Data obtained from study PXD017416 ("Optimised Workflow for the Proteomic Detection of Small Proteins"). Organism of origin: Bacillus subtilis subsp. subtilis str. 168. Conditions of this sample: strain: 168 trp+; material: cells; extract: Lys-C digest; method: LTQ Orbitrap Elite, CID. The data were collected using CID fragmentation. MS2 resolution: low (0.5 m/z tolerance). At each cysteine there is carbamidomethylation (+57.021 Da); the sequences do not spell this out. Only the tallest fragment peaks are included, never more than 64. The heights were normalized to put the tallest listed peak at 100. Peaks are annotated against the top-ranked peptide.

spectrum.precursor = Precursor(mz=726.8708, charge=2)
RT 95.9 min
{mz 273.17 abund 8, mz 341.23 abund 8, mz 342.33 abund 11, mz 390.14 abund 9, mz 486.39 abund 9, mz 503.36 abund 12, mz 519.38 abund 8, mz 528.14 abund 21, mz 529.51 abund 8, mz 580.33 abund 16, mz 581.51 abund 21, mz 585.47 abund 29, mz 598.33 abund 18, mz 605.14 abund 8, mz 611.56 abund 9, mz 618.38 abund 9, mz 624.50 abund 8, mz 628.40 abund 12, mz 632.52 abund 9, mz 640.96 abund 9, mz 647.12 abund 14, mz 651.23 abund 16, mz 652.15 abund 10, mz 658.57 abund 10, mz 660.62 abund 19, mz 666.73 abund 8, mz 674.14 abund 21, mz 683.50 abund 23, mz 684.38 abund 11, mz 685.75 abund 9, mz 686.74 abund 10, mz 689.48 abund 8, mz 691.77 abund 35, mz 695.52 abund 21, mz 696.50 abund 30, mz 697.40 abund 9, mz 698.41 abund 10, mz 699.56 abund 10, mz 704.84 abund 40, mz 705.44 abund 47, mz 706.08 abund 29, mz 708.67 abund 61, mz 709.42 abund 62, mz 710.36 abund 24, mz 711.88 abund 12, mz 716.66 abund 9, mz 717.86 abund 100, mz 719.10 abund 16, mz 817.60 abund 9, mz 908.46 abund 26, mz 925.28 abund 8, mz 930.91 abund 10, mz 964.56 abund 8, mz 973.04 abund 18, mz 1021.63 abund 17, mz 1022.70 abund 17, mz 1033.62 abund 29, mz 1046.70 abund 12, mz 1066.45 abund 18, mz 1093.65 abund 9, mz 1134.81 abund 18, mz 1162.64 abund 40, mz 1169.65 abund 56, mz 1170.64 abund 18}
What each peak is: 519.38 -> y5; 342.33 -> b3 +[Carbamyl]-QVA; 618.38 -> b5 +YL; 1033.62 -> b9; 1162.64 -> b10 +E; 273.17 -> y3-H2O; 717.86 -> p-H2O++
Match: [Carbamyl]-QVAYLTSKVEGTN (90%)
Calculated monoisotopic mass: 1451.7256 Da
Precursor error: +1.0 ppm
Explained intensity: 17%
Cleavages seen: 5 of 12
Protein: SPbeta prophage-derived stress response protein SCP1 (yorD, P68575)
Species: Bacillus subtilis
Neutral mass: 1451.727 Da
Order not fixed by the main ion series: Q1-A3, Y4-L5, T6-K8, G11-N13